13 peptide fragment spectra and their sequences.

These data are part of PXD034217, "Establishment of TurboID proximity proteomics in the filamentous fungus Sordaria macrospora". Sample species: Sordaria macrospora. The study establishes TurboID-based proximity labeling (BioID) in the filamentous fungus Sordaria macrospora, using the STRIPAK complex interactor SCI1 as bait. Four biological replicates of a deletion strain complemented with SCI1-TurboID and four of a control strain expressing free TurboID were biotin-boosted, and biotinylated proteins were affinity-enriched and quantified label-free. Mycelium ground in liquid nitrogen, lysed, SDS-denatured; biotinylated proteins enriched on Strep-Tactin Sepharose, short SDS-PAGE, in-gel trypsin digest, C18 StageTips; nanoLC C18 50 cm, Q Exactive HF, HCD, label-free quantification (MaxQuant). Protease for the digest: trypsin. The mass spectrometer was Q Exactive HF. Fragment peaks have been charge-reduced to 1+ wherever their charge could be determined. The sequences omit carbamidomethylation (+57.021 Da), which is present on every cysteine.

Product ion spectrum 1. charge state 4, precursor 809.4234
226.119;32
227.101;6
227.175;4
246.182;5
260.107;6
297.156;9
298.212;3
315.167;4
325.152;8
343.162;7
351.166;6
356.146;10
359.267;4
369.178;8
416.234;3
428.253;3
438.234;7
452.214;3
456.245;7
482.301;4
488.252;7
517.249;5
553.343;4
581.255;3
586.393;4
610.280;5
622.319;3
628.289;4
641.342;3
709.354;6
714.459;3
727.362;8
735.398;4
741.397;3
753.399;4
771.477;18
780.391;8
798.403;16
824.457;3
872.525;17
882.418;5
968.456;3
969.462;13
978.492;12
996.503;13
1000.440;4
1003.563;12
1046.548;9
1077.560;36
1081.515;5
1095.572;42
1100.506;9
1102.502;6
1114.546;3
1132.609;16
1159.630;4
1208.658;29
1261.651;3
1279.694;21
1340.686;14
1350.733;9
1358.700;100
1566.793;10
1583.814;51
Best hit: EGGVLGDVAPTVLAAMGLPQPEEMTGQNLLVK
ID confidence: 99%
Peak assignments:
| m/z | ion |
|---|---|
| 246.182 | y2 |
| 359.267 | y3 |
| 586.393 | y5 |
| 714.459 | y6 |
| 771.477 | y7 |
| 872.525 | y8 |
| 1003.563 | y9 |
| 1132.609 | y10 |
| 1261.651 | y11 |
| 1358.700 | y12 |
| 1583.814 | y14 |
| 343.162 | b4 |
| 456.245 | b5 |
| 628.289 | b7 |
| 727.362 | b8 |
| 798.403 | b9 |
| 996.503 | b11 |
| 1095.572 | b12 |
| 1208.658 | b13 |
| 1279.694 | b14 |
| 1350.733 | b15 |
| 428.253 | y8-NH3++ |
| 622.319 | y11-H2O++ |
| 1340.686 | y12-H2O |
| 1566.793 | y14-NH3 |
| 325.152 | b4-H2O |
| 438.234 | b5-H2O |
| 610.280 | b7-H2O |
| 709.354 | b8-H2O |
| 780.391 | b9-H2O |
| 1077.560 | b12-H2O |
| 315.167 | a4 |
| 226.119 | internal-PQ |
| 227.101 | internal-PE |
| 227.175 | internal-LL |
| 260.107 | internal-AMG |
| 356.146 | internal-PEE |
| 452.214 | internal-PQPE |
| 482.301 | internal-PTVLA |
| 581.255 | internal-PQPEE |

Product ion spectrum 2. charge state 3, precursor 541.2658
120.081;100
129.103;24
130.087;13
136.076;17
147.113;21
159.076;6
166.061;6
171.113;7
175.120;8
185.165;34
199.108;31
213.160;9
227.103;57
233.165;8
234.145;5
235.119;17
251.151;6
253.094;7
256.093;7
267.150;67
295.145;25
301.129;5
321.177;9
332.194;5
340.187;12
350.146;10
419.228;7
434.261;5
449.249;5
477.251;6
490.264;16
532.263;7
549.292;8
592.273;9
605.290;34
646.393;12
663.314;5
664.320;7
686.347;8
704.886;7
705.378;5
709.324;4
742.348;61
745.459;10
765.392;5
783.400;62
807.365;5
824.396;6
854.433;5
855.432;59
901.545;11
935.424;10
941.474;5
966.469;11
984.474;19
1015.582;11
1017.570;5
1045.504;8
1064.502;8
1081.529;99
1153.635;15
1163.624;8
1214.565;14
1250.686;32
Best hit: FFLGTDSAPHDISSK
ID confidence: 99%
Peak assignments:
| m/z | ion |
|---|---|
| 147.113 | y1 |
| 234.145 | y2 |
| 321.177 | y3 |
| 434.261 | y4 |
| 549.292 | y5 |
| 686.347 | y6 |
| 783.400 | y7 |
| 854.433 | y8 |
| 941.474 | y9 |
| 1214.565 | y12 |
| 295.145 | b2 |
| 129.103 | y1-H2O |
| 130.087 | y1-NH3 |
| 532.263 | y5-NH3 |
| 765.392 | y7-H2O |
| 663.314 | b6-H2O |
| 267.150 | a2 |
| 350.146 | internal-PHD |
| 419.228 | internal-FLGT |
| 120.081 | Imm-F |

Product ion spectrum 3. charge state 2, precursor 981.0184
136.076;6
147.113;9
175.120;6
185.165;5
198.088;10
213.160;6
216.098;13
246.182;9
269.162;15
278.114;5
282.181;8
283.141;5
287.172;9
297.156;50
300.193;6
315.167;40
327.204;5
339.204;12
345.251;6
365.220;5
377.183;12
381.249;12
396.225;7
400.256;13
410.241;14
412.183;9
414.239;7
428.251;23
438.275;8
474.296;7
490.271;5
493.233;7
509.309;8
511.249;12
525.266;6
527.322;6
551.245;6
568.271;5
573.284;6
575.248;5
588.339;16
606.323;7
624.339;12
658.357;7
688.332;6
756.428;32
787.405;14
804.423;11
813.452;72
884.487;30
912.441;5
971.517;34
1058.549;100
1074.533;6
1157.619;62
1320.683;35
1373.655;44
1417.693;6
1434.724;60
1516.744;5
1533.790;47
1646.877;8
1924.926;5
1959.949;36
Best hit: GASVIVNYVSSAGPANEVVK
ID confidence: 99%
Peak assignments:
| m/z | ion |
|---|---|
| 147.113 | y1 |
| 246.182 | y2 |
| 345.251 | y3 |
| 474.296 | y4 |
| 588.339 | y5 |
| 756.428 | y7 |
| 813.452 | y8 |
| 884.487 | y9 |
| 971.517 | y10 |
| 1058.549 | y11 |
| 1157.619 | y12 |
| 1320.683 | y13 |
| 1434.724 | y14 |
| 1533.790 | y15 |
| 1646.877 | y16 |
| 216.098 | b3 |
| 315.167 | b4 |
| 428.251 | b5 |
| 527.322 | b6 |
| 804.423 | b8 |
| 1417.693 | y14-NH3 |
| 198.088 | b3-H2O |
| 297.156 | b4-H2O |
| 410.241 | b5-H2O |
| 509.309 | b6-H2O |
| 624.339 | b7-NH3 |
| 787.405 | b8-NH3 |
| 287.172 | a4 |
| 400.256 | a5 |
| 185.165 | internal-VI-CO |
| 213.160 | internal-VI |
| 278.114 | internal-NY |
| 282.181 | internal-SVI-H2O |
| 283.141 | internal-PAN |
| 300.193 | internal-SVI |
| 327.204 | internal-IVN |
| 377.183 | internal-VNY |
| 412.183 | internal-PANE |
| 490.271 | internal-IVNY |
| 511.249 | internal-PANEV |
| 136.076 | Imm-Y |

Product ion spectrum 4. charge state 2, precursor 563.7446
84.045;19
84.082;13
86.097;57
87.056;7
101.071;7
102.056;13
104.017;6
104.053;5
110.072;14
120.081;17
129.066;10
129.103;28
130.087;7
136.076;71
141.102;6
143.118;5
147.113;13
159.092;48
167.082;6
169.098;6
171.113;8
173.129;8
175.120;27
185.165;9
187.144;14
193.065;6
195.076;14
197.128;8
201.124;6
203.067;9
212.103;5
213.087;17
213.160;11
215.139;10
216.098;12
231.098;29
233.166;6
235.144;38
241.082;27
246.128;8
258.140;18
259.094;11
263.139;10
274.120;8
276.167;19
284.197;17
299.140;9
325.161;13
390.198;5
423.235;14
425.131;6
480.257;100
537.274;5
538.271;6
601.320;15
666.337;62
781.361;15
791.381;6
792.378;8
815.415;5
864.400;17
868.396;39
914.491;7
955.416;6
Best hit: EESDWGFTR
ID confidence: 99%
Peak assignments:
| m/z | ion |
|---|---|
| 175.120 | y1 |
| 276.167 | y2 |
| 423.235 | y3 |
| 480.257 | y4 |
| 666.337 | y5 |
| 781.361 | y6 |
| 868.396 | y7 |
| 259.094 | b2 |
| 325.161 | y5-NH3++ |
| 241.082 | b2-H2O |
| 102.056 | a1 |
| 231.098 | a2 |
| 203.067 | internal-SD |
| 84.045 | Imm-E-H2O |
| 120.081 | Imm-F |
| 159.092 | Imm-W |

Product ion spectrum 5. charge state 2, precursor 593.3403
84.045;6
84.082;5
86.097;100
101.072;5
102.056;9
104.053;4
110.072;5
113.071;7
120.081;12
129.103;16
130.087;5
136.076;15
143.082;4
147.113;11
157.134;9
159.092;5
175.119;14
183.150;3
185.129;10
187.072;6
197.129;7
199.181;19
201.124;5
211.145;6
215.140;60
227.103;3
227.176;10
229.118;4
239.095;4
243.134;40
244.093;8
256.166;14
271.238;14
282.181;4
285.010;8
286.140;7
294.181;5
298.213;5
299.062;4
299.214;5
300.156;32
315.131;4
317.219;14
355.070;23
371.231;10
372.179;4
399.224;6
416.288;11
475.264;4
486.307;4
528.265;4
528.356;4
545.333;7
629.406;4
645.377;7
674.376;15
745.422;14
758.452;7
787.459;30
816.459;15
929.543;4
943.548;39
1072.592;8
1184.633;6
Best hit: LEGVLEEVGLK
ID confidence: 99%
Peak assignments:
| m/z | ion |
|---|---|
| 147.113 | y1 |
| 317.219 | y3 |
| 416.288 | y4 |
| 545.333 | y5 |
| 674.376 | y6 |
| 787.459 | y7 |
| 943.548 | y9 |
| 1072.592 | y10 |
| 243.134 | b2 |
| 300.156 | b3 |
| 399.224 | b4 |
| 129.103 | y1-H2O |
| 130.087 | y1-NH3 |
| 215.140 | a2 |
| 371.231 | a4 |
| 187.072 | internal-EG |
| 201.124 | internal-EV-CO |
| 229.118 | internal-EV |
| 286.140 | internal-EGV |
| 372.179 | internal-LEE |
| 84.045 | Imm-E-H2O |
| 84.082 | Imm-K-NH3 |
| 86.097 | Imm-L/I |
| 102.056 | Imm-E |

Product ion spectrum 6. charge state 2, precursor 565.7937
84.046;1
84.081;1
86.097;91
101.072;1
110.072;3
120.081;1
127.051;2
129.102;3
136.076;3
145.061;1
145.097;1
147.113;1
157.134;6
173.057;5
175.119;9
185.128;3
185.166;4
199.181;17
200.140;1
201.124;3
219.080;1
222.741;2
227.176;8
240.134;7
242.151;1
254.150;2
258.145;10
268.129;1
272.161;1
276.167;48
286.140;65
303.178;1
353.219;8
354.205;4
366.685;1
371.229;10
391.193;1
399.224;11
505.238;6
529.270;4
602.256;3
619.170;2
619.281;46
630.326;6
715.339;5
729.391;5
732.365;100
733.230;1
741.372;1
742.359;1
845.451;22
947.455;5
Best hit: GDLIINNDTR
ID confidence: 99%
Peak assignments:
| m/z | ion |
|---|---|
| 175.119 | y1 |
| 276.167 | y2 |
| 391.193 | y3 |
| 505.238 | y4 |
| 619.281 | y5 |
| 732.365 | y6 |
| 366.685 | y6++ |
| 845.451 | y7 |
| 173.057 | b2 |
| 286.140 | b3 |
| 399.224 | b4 |
| 602.256 | y5-NH3 |
| 715.339 | y6-NH3 |
| 268.129 | b3-H2O |
| 145.061 | a2 |
| 258.145 | a3 |
| 371.229 | a4 |
| 199.181 | internal-LI-CO |
| 227.176 | internal-LI |
| 86.097 | Imm-L/I |

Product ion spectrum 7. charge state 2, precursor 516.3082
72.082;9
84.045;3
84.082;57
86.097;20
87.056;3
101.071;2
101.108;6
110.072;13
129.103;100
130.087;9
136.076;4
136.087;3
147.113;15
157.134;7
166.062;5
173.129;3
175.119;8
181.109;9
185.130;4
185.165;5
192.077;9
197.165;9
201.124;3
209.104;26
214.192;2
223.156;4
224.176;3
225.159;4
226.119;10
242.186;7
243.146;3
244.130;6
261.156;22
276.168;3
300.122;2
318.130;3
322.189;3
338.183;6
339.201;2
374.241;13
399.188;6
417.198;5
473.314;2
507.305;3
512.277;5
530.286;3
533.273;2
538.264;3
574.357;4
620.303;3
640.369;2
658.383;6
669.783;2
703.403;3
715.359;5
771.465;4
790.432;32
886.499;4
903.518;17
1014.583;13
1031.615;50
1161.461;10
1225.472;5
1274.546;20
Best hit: KLSETVLNK
ID confidence: 99%
Peak assignments:
| m/z | ion |
|---|---|
| 147.113 | y1 |
| 261.156 | y2 |
| 374.241 | y3 |
| 473.314 | y4 |
| 574.357 | y5 |
| 703.403 | y6 |
| 790.432 | y7 |
| 903.518 | y8 |
| 242.186 | b2 |
| 658.383 | b6 |
| 771.465 | b7 |
| 129.103 | y1-H2O |
| 130.087 | y1-NH3 |
| 243.146 | y2-H2O |
| 244.130 | y2-NH3 |
| 886.499 | y8-NH3 |
| 224.176 | b2-H2O |
| 225.159 | b2-NH3 |
| 640.369 | b6-H2O |
| 101.108 | a1 |
| 214.192 | a2 |
| 507.305 | p-H2O++ |
| 1031.615 | p |
| 300.122 | internal-SET-H2O |
| 318.130 | internal-SET |
| 417.198 | internal-SETV |
| 72.082 | Imm-V |
| 84.045 | Imm-E-H2O |
| 84.082 | Imm-K-NH3 |
| 86.097 | Imm-L/I |
| 87.056 | Imm-N |

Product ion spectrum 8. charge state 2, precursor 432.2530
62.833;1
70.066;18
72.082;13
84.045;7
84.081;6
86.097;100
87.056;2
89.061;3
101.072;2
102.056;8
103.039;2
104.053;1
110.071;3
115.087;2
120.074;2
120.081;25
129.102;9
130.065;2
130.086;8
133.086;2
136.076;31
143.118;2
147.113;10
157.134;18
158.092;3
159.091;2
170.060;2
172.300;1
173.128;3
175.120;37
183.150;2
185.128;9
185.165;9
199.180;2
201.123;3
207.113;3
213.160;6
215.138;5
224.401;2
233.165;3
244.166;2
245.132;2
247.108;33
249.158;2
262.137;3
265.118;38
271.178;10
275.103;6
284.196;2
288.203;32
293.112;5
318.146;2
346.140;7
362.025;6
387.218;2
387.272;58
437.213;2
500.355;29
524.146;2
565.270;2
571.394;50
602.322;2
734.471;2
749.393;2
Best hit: EYALVLR
ID confidence: 95%
Peak assignments:
| m/z | ion |
|---|---|
| 175.120 | y1 |
| 288.203 | y2 |
| 387.272 | y3 |
| 500.355 | y4 |
| 571.394 | y5 |
| 293.112 | b2 |
| 158.092 | y1-NH3 |
| 271.178 | y2-NH3 |
| 275.103 | b2-H2O |
| 346.140 | b3-H2O |
| 102.056 | a1 |
| 265.118 | a2 |
| 157.134 | internal-AL-CO |
| 185.128 | internal-AL |
| 185.165 | internal-LV-CO |
| 213.160 | internal-LV |
| 284.196 | internal-ALV |
| 72.082 | Imm-V |
| 84.045 | Imm-E-H2O |
| 86.097 | Imm-L/I |
| 136.076 | Imm-Y |

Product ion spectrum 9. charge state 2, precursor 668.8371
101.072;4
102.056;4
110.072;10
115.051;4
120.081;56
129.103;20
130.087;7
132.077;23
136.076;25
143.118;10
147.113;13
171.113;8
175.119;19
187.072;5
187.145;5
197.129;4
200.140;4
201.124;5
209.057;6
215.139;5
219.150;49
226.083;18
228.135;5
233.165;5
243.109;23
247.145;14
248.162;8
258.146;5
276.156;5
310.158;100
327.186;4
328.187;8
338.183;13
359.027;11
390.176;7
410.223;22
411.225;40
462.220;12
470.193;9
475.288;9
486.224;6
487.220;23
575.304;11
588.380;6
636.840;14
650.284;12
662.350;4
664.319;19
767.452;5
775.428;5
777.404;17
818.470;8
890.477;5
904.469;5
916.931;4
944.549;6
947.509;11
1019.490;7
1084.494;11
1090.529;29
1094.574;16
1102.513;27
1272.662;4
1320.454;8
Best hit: FVADETVLGEEK
ID confidence: 99%
Peak assignments:
| m/z | ion |
|---|---|
| 147.113 | y1 |
| 276.156 | y2 |
| 462.220 | y4 |
| 575.304 | y5 |
| 775.428 | y7 |
| 904.469 | y8 |
| 1019.490 | y9 |
| 1090.529 | y10 |
| 247.145 | b2 |
| 129.103 | y1-H2O |
| 130.087 | y1-NH3 |
| 258.146 | y2-H2O |
| 219.150 | a2 |
| 102.056 | Imm-E |
| 120.081 | Imm-F |

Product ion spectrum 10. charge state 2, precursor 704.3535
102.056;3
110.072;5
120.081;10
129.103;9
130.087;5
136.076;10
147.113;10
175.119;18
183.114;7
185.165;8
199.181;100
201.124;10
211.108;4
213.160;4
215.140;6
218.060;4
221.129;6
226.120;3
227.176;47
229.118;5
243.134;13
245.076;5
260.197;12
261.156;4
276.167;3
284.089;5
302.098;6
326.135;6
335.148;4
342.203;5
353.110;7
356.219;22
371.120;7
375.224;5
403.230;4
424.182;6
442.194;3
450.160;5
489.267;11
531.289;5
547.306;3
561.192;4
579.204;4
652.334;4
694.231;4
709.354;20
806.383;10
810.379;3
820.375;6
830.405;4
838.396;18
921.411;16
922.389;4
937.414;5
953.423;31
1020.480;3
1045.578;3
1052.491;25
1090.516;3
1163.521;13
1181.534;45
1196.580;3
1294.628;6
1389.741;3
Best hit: IIEVDEGYNDIK
ID confidence: 99%
Peak assignments:
| m/z | ion |
|---|---|
| 147.113 | y1 |
| 260.197 | y2 |
| 375.224 | y3 |
| 489.267 | y4 |
| 652.334 | y5 |
| 709.354 | y6 |
| 838.396 | y7 |
| 953.423 | y8 |
| 1052.491 | y9 |
| 1181.534 | y10 |
| 1294.628 | y11 |
| 227.176 | b2 |
| 356.219 | b3 |
| 129.103 | y1-H2O |
| 130.087 | y1-NH3 |
| 1163.521 | y10-H2O |
| 199.181 | a2 |
| 201.124 | internal-EV-CO |
| 211.108 | internal-EV-H2O |
| 215.140 | internal-IE-CO |
| 229.118 | internal-EV |
| 243.134 | internal-IE |
| 245.076 | internal-DE |
| 284.089 | internal-DEG-H2O |
| 302.098 | internal-DEG |
| 342.203 | internal-IEV |
| 450.160 | internal-GYND |
| 102.056 | Imm-E |
| 136.076 | Imm-Y |

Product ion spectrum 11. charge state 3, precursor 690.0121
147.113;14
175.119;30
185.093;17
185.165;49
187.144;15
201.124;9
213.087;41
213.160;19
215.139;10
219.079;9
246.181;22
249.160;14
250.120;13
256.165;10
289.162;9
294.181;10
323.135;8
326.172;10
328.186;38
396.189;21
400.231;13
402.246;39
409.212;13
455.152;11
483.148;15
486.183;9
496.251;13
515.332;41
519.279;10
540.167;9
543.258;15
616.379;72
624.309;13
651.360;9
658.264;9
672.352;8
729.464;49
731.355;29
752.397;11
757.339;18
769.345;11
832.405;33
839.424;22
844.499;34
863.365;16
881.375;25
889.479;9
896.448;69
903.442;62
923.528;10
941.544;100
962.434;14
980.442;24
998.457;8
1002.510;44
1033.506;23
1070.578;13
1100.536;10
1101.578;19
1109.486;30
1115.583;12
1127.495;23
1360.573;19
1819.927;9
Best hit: ETQSGTHGTVEPDLTIINR
ID confidence: 99%
Peak assignments:
| m/z | ion |
|---|---|
| 175.119 | y1 |
| 289.162 | y2 |
| 402.246 | y3 |
| 515.332 | y4 |
| 616.379 | y5 |
| 729.464 | y6 |
| 844.499 | y7 |
| 941.544 | y8 |
| 1070.578 | y9 |
| 998.457 | b10 |
| 1127.495 | b11 |
| 923.528 | y8-H2O |
| 1819.927 | y17-H2O |
| 213.087 | b2-H2O |
| 486.183 | b5-NH3 |
| 881.375 | b9-H2O |
| 980.442 | b10-H2O |
| 1109.486 | b11-H2O |
| 187.144 | internal-LT-CO |
| 201.124 | internal-TV |
| 215.139 | internal-LT |
| 326.172 | internal-VEP |

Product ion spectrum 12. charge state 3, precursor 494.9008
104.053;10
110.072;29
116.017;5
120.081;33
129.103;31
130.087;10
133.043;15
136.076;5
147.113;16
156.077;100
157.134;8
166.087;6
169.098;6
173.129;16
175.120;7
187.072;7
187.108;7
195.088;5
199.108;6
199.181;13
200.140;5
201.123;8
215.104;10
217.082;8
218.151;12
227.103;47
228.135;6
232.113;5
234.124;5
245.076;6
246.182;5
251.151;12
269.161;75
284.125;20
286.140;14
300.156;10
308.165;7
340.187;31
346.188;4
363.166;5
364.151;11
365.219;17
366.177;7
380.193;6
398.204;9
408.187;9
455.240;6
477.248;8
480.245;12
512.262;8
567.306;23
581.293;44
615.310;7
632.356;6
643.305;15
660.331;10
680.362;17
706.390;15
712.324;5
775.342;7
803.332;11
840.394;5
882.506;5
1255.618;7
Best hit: LGHFGMCVTDFAK
ID confidence: 98%
Peak assignments:
| m/z | ion |
|---|---|
| 147.113 | y1 |
| 218.151 | y2 |
| 365.219 | y3 |
| 480.245 | y4 |
| 581.293 | y5 |
| 680.362 | y6 |
| 840.394 | y7 |
| 455.240 | b4 |
| 512.262 | b5 |
| 643.305 | b6 |
| 803.332 | b7 |
| 129.103 | y1-H2O |
| 130.087 | y1-NH3 |
| 200.140 | y2-H2O |
| 201.123 | y2-NH3 |
| 232.113 | y4-NH3++ |
| 615.310 | a6 |
| 775.342 | a7 |
| 364.151 | internal-TDF |
| 104.053 | Imm-M |
| 110.072 | Imm-H |
| 120.081 | Imm-F |
| 133.043 | Imm-C(cam) |

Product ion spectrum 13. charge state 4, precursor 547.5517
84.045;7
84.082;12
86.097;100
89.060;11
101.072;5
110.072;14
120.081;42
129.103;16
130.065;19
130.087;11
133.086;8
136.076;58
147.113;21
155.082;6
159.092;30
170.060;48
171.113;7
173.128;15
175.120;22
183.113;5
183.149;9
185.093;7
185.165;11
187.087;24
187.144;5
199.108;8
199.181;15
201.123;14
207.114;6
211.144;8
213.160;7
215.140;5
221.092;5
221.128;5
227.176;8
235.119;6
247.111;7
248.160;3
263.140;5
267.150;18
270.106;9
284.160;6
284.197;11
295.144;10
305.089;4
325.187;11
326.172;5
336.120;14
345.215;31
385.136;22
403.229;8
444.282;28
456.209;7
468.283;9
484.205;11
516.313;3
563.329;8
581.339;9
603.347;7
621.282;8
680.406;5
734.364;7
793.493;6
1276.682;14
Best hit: VTTPINWVPGDDVIVHPSIK
ID confidence: 90%
Peak assignments:
| m/z | ion |
|---|---|
| 147.113 | y1 |
| 444.282 | y4 |
| 581.339 | y5 |
| 680.406 | y6 |
| 793.493 | y7 |
| 1276.682 | y12 |
| 201.123 | b2 |
| 129.103 | y1-H2O |
| 130.087 | y1-NH3 |
| 563.329 | y5-H2O |
| 183.113 | b2-H2O |
| 284.160 | b3-H2O |
| 173.128 | a2 |
| 270.106 | internal-PGD |
| 325.187 | internal-PIN |
| 385.136 | internal-PGDD |
| 484.205 | internal-PGDDV |
| 84.082 | Imm-K-NH3 |
| 86.097 | Imm-L/I |
| 110.072 | Imm-H |
| 159.092 | Imm-W |